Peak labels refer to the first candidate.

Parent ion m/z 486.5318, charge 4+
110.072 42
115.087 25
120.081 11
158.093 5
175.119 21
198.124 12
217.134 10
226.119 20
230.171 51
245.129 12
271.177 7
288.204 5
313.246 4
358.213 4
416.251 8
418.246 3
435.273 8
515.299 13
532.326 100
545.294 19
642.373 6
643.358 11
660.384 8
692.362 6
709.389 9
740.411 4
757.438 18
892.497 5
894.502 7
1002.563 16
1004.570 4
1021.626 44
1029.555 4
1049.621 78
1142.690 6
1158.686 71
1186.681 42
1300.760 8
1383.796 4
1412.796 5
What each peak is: 110.072 = Imm-H | 120.081 = Imm-F | 158.093 = y1-NH3+ | 175.119 = y1+ | 198.124 = internal PQ-CO | 217.134 = internal PF-CO | 226.119 = internal PQ | 230.171 = tag ion | 245.129 = internal PF | 271.177 = y2-NH3+ | 288.204 = y2+ | 358.213 = internal PFL | 416.251 = b1+ | 418.246 = y3-NH3+ | 435.273 = y3+ | 515.299 = y4-NH3+ | 532.326 = y4+ | 545.294 = b2+ | 642.373 = b6++ | 643.358 = y5-NH3+ | 660.384 = y5+ | 692.362 = b3+ | 740.411 = y6-NH3+ | 757.438 = y6+ | 894.502 = y7+ | 1021.626 = a4+ | 1049.621 = b4+ | 1158.686 = a5+ | 1186.681 = b5+
Proposed peptide: (+229.16)-WEFK(+229.16)HPQPFLR [99%]
Modifications: a TMT 6/10/11-plex tag on the N-terminus and a TMT 6/10/11-plex tag on K4
Chemical formula: C89[13C]8H141N21[15N]2O19
Calculated monoisotopic mass: 1942.0983 Da
Mass error: -0.1 ppm
Bonds covered: 10 of 10
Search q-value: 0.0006
Protein match: Bifunctional glutamate/proline--tRNA ligase (EPRS1, P07814)
Taxon: Homo sapiens
Measured neutral mass: 1942.098 Da
Residues whose order the peaks leave open: none

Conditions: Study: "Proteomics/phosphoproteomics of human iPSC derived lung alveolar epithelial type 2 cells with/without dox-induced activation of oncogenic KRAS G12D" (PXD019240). The biological material was derived from Homo sapiens. Sample conditions: strain: iPSC line with NKX2-1 GFP and SFTPC tdTomato reporters; material: iPSC-derived alveolar epithelial type 2 cells; genotype: doxycycline-inducible KRAS G12D in AAVS1; extract: whole proteome; tmt mix: doxycycline vs vehicle. The sample was digested using trypsin. Tandem mass spectra were obtained on Q Exactive HF-X. Fragment m/z values are singly charged equivalents where a charge could be assigned, and as recorded otherwise.